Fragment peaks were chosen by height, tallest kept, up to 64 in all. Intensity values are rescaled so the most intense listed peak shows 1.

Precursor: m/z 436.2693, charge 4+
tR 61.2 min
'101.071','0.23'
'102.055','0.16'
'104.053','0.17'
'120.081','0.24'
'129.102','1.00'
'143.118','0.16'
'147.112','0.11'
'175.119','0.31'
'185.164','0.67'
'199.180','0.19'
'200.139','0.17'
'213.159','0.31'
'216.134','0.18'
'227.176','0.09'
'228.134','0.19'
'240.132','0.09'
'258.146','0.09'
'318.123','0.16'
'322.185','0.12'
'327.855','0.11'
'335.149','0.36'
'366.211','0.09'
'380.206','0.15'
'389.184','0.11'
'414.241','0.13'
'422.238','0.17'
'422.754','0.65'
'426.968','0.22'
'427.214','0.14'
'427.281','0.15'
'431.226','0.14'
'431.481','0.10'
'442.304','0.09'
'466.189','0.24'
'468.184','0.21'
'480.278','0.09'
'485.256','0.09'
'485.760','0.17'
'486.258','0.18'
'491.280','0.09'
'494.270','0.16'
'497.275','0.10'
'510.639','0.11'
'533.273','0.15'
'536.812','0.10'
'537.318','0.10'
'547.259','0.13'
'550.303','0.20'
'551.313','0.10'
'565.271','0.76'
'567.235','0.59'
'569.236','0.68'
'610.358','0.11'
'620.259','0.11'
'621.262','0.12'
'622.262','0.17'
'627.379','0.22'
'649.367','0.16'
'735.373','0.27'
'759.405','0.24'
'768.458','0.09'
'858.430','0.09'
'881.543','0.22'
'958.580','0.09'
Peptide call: LVLSKN(+0.98)KPLVVQFQK [0.85]
Calculated monoisotopic mass: 1741.0502 Da | Precursor error: -1.2 ppm | Share of listed intensity explained: 33% | Bonds covered: 7 of 14 | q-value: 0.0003 | Observed mass: 1741.048 Da | Residues whose order the peaks leave open: L1-V2, L3-K7, L9-V10, F13-Q14
Peak identities: y1-H2O = 129.102; a2 = 185.164; y7-NH3²⁺ = 422.754; b2 = 213.159; F immonium = 120.081; Q immonium = 101.071; b8 = 881.543; y4 = 550.303; y3 = 422.238; y5 = 649.367; y4-NH3 = 533.273; y1 = 147.112; y13³⁺ = 510.639; y2-NH3 = 258.146; y8 = 958.580; y6-NH3²⁺ = 366.211

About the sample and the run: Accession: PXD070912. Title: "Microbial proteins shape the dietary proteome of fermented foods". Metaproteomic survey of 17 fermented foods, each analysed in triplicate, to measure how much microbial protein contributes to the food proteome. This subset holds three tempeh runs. Sample conditions: material: tempeh; extract: SDS lysate, S-Trap tryptic peptides. The sample was digested using trypsin. Instrument and fragmentation method: Orbitrap Exploris 480, HCD.